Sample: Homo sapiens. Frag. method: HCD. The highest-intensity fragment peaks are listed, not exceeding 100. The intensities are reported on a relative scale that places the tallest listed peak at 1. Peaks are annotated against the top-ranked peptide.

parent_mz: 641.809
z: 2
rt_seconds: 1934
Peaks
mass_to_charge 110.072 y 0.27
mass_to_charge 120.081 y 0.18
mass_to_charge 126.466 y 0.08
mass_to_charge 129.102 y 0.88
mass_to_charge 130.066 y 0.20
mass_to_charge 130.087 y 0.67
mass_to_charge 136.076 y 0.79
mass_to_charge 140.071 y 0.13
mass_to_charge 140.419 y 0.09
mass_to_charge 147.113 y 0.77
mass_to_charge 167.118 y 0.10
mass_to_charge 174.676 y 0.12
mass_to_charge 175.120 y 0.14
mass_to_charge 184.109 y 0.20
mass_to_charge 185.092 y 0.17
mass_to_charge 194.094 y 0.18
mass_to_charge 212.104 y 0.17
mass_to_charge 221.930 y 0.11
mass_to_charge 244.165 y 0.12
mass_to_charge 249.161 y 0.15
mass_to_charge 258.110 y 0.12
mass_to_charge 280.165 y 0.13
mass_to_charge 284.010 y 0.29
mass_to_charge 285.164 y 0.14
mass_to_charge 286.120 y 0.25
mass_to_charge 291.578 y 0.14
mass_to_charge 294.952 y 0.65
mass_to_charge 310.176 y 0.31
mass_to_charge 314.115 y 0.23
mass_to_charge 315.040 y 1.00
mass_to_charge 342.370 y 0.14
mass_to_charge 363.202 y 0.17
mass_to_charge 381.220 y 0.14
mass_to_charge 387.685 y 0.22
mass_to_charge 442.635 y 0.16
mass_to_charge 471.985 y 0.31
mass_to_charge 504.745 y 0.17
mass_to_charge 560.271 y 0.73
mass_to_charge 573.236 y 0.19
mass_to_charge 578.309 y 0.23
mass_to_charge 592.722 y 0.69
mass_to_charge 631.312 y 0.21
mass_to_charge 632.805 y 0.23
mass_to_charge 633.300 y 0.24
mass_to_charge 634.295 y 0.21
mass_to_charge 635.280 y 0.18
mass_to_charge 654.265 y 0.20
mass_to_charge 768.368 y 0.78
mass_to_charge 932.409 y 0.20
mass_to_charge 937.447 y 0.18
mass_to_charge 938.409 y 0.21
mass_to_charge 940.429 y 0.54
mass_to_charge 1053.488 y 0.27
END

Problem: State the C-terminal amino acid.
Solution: Lysine [K].

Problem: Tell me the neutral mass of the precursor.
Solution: 1281.603 Da, which is the difference m/z − 1.00728 multiplied by 2.

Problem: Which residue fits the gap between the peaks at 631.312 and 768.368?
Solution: The gap amounts to 137.056; the matching residue is histidine (H) at residue mass 137.059.

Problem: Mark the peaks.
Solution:
* 110.072 = immonium H
* 129.102 = y(1)-H2O+
* 130.087 = y(1)-NH3+
* 136.076 = immonium Y
* 147.113 = y(1)+
* 212.104 = b(2)-H2O+
* 310.176 = y(2)+
* 560.271 = y(4)+
* 631.312 = y(5)+
* 632.805 = p-H2O++
* 633.300 = p-NH3++
* 634.295 = b(6)-H2O+
* 635.280 = b(6)-NH3+
* 768.368 = y(6)+
* 940.429 = y(8)+
* 1053.488 = y(9)+

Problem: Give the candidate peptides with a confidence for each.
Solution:
1) QTIGN[+0.9840]HASYYK (prob. 0.99)

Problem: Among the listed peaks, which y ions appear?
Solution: y1, y2, y4, y5, y6, y8 and y9.

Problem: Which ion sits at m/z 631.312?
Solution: What appears at m/z 631.312 is y(5)+, namely the last 5 residues (ASYYK), charge 1+.

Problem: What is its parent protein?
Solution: 26S proteasome non-ATPase regulatory subunit 13 (PSMD13, Q9UNM6), residues 164 to 174.